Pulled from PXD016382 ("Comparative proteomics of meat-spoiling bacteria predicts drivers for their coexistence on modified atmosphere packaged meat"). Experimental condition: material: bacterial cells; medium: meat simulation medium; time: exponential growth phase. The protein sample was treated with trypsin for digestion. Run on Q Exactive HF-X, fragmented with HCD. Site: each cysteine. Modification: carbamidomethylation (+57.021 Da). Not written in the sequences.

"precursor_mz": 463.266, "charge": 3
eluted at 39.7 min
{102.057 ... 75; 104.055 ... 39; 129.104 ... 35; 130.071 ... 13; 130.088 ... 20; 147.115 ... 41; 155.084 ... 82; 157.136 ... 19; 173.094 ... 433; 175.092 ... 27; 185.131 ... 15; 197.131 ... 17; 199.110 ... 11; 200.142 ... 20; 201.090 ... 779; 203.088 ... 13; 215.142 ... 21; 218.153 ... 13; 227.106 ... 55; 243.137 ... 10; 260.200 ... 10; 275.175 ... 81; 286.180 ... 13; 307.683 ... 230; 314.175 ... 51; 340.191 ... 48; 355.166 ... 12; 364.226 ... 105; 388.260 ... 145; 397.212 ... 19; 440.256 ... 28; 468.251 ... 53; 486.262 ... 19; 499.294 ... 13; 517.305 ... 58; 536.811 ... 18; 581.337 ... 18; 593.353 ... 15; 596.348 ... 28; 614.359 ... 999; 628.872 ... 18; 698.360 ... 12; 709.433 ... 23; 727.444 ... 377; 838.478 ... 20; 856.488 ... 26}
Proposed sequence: MALANADKEAILK (90%)
Modifications: none; Chemical formula: C60H106N16O19S; Calculated mass: 1386.7541 Da; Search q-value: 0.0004; Protein: DegV family protein (CKN69_10285, A0A5F0MLK1); Location: 133-145; Organism: Carnobacterium divergens; Neutral mass: 1386.776 Da
Peaks accounted for: 102.057 imm(E), 104.055 imm(M), 129.104 y1-18, 130.088 y1-17, 147.115 y1, 175.092 a2, 203.088 b2, 260.200 y2, 536.811 y10^2+, 593.353 y11^2+, 628.872 y12^2+